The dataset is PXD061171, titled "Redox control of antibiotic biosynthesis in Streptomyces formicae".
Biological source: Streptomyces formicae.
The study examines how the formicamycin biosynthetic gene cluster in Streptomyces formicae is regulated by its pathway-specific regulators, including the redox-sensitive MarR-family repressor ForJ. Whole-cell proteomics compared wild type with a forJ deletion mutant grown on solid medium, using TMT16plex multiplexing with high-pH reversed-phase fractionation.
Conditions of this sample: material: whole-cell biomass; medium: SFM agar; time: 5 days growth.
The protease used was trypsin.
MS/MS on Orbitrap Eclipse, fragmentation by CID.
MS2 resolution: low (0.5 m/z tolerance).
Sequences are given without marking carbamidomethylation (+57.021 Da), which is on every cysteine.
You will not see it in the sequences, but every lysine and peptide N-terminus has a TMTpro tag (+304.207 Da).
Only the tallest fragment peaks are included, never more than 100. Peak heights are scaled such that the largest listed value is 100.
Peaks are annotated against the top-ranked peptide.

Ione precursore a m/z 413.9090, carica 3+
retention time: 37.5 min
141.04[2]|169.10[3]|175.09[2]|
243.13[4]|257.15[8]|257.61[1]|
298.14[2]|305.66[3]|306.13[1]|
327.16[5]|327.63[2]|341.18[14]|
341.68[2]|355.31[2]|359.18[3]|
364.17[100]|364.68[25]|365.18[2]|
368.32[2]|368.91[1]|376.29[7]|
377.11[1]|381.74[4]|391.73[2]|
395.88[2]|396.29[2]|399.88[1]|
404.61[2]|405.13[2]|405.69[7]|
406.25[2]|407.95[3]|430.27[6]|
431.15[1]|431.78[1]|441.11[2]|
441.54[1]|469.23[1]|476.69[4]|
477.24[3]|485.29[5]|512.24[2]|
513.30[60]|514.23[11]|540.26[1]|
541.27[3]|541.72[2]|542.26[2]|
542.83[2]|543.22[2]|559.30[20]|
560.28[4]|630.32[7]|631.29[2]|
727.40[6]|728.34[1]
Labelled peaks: 359.18 y3 +ALR, 430.27 y4 +A, 559.30 y5 +E, 630.32 y6 +A, 727.40 y7 +P, 364.17 y7(2+), 376.29 b1 +A, 513.30 b2 +H, 257.15 b2(2+), 305.66 b3(2+) +P, 405.69 b5(2+) +AE, 476.69 b7(2+) +AA, 541.27 y5-H2O, 485.29 a2, 341.18 b4(2+) or y3-H2O, 377.11 b1 M+1, 431.15 y4 M+1, 514.23 b2 M+1, 560.28 y5 M+1, 631.29 y6 M+1, 728.34 y7 M+1
Peptide candidates: {"AHPAEAALR": 0.99}
Modified residues: only the fixed ones
Molecular formula: C48[13C]7H91N15[15N]2O15
Calculated mass: 1238.7056 Da
Precursor error: -0.4 ppm
Matched intensity: 74%
Cleavages seen: 7 of 8
Protein: Mannose-6-phosphate isomerase (KY5_3190c, A0A291Q9G4)
Residues: 170-178
Organism: Streptomyces formicae